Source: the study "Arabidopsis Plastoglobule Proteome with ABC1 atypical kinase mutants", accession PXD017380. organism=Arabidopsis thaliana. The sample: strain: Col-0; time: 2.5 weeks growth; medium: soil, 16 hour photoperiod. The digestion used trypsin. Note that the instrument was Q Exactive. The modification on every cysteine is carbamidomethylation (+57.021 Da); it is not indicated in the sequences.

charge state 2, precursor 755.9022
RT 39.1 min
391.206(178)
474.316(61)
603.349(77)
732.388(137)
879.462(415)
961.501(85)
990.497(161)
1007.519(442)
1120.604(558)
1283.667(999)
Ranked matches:
1) NIYLQFEEISVR | very strong, 99%
Formula: C69H107N17O21
Monoisotopic mass: 1509.7827 Da
Cleavages seen: 6 of 11
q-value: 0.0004
Order taken from the database: N1-I2, E8-R12
Assigned peaks:
603.349 → y5+
732.388 → y6+
879.462 → y7+
990.497 → y8-NH3+
1007.519 → y8+
1120.604 → y9+
1283.667 → y10+